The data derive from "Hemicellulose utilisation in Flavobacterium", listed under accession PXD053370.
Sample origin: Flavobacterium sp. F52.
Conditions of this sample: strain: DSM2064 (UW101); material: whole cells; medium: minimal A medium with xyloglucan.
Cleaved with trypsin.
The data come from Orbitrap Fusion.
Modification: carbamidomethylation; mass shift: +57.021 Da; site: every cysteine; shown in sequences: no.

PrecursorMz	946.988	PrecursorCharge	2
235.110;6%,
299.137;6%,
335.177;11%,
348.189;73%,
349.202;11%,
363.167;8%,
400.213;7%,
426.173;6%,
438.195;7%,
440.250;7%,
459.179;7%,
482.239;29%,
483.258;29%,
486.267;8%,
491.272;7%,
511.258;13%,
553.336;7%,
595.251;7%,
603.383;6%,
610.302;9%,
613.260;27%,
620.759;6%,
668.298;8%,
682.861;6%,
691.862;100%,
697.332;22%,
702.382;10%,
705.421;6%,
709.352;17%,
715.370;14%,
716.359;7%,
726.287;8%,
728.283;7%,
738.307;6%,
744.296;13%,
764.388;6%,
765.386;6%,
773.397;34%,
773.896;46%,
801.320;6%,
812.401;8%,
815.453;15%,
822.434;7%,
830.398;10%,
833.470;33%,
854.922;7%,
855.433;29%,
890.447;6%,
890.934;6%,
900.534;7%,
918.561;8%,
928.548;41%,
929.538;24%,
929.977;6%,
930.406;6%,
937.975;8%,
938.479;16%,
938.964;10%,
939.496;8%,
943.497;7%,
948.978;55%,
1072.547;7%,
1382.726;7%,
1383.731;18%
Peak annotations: 691.86 [y13 2+], 348.19 [b3], 773.90 [y14 2+ 13C], 773.40 [y14 2+], 483.26 [a4], 709.35 [b6], 938.48 [prec-NH3 2+], 715.37 [y7], 511.26 [b4], 830.40 [y8], 937.98 [prec-H2O 2+], 812.40 [y8-H2O], 486.27 [y4], 822.43 [b7], 1382.73 [y13], 440.25 [int(PTLQ)], 943.50 [y9], 553.34 [int(PTLQL)], 854.92 [y15 2+], 764.39 [y14-H2O 2+], 682.86 [y13-H2O 2+], 890.45 [y16 2+]
Best hit: LAYYPTLQLDASATHTK (very strong)
Theoretical neutral mass: 1891.9680 Da; Share of listed intensity explained: 45%; Backbone bonds with an ion: 10 of 16; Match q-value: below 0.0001; Neutral mass: 1891.961 Da; Residues whose order the peaks leave open: P5-T6, A11-A13, T14-K17